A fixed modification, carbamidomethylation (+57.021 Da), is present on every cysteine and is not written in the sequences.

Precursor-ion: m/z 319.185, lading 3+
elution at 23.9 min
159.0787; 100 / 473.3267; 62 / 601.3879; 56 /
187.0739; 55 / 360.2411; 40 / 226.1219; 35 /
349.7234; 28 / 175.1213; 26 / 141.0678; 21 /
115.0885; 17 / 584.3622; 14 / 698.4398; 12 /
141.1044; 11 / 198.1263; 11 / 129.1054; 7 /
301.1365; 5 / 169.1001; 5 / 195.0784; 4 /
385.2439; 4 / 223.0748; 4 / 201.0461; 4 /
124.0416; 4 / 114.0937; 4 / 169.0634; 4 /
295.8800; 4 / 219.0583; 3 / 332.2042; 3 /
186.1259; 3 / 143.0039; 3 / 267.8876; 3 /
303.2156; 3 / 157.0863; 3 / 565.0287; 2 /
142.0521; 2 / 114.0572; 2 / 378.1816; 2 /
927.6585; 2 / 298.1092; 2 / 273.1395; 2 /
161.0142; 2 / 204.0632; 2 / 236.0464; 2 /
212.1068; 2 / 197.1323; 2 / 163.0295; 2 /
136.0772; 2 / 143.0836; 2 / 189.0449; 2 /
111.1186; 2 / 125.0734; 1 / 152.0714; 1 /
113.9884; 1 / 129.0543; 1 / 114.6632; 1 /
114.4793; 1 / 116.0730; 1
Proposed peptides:
- DAAPQLGKR [high]
Mods: none; Calculated mass: 954.5247 Da; Explained intensity: 81%; Bond coverage: 7 of 8; Measured neutral mass: 954.533 Da; Residues the ladder does not order: D1-A2
Peak annotations: 175.1213 = y1; 303.2156 = y2; 360.2411 = y3; 473.3267 = y4; 601.3879 = y5; 698.4398 = y6; 349.7234 = y6^2+; 385.2439 = y7^2+; 187.0739 = b2; 584.3622 = y5-17; 169.0634 = b2-18; 159.0787 = a2; 115.0885 = internal AA-28; 141.1044 = internal AP-28; 143.0836 = internal AA; 169.1001 = internal AP; 186.1259 = internal GK; 198.1263 = internal PQ-28; 226.1219 = internal PQ

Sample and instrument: Species sampled: Homo sapiens. Precursors were fragmented using HCD.